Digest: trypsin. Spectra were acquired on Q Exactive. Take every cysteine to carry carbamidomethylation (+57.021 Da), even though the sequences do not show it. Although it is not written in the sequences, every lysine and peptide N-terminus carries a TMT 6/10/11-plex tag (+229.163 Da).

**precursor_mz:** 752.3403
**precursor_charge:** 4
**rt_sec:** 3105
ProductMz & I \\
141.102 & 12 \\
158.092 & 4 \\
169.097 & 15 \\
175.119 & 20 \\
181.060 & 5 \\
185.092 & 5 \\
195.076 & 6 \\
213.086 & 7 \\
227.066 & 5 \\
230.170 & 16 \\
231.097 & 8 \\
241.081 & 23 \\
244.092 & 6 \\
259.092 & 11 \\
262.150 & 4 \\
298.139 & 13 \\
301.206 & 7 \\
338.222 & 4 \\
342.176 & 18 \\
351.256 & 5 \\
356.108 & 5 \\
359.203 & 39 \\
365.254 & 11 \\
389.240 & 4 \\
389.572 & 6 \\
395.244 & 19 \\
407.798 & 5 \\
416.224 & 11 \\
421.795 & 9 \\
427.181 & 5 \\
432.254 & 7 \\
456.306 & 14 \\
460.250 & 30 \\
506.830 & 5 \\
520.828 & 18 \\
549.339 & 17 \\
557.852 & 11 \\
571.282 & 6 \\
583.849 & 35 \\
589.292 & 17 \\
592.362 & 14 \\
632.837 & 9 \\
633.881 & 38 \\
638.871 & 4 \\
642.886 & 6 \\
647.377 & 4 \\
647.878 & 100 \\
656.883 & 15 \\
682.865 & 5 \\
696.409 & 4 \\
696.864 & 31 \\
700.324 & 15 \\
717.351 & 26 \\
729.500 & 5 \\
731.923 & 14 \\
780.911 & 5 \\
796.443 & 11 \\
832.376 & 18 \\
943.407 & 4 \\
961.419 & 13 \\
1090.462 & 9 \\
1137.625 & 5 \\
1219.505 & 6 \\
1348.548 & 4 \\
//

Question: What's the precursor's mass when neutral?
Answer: In daltons, 3005.332, from (m/z − 1.00728) × 4.

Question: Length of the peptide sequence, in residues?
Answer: 22 residues.

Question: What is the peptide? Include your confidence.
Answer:
1. AAKLS[Phospho]EGS[Phospho]QPAEEEEDQETPSR (confidence 0.99)

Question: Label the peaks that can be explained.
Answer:
175.12  y1
262.15  y2
359.20  y3
460.25  y4
589.29  y5
717.35  y6
832.38  y7
961.42  y8
1090.46  y9
1219.51  y10
1348.55  y11
301.21  b1
729.50  b3
365.25  b3^2
421.80  b4^2
158.09  y1-NH3
342.18  y3-NH3
571.28  y5-H2O
700.32  y6-NH3
943.41  y8-H2O
456.31  b5-H3PO4^2
520.83  b6-H3PO4^2
549.34  b7-H3PO4^2
632.84  b8-H3PO4^2
696.86  b9-H3PO4^2
780.91  b11-H3PO4^2
141.10  internal-PA-CO
169.10  internal-PA
185.09  internal-PS
213.09  internal-ET-H2O
231.10  internal-ET
241.08  internal-EE-H2O
244.09  internal-DQ
259.09  internal-EE
298.14  internal-PAE
427.18  internal-PAEE
230.17  whole tag

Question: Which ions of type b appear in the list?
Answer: b1, b3 and b4.